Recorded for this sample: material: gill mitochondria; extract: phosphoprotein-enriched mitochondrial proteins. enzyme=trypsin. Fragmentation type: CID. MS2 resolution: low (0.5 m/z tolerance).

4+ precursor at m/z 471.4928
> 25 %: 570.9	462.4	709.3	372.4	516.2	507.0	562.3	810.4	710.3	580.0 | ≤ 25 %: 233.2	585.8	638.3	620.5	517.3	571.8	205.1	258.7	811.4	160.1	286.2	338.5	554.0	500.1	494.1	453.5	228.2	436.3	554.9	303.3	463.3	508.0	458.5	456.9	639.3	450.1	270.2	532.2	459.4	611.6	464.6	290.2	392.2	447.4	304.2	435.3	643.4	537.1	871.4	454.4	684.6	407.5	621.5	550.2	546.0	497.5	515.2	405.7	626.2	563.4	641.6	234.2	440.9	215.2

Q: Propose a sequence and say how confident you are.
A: {"KQEEKVEPGDVKPEDR": "99%"}

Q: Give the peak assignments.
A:
570.9 → b10++
516.2 → y4
507.0 → y9++
585.8 → y15+++
620.5 → b11++
517.3 → y4 M+1
290.2 → y2
643.4 → b5
871.4 → b7
515.2 → b4

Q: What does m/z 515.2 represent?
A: m/z 515.2 corresponds to b4, i.e. the first 4 residues (KQEE), charge 1+.

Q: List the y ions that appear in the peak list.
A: y2, y4, y9 and y15.

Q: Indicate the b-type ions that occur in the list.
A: b4, b5, b7, b10 and b11.

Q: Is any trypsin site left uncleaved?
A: 2, C-terminal to K1 and K5.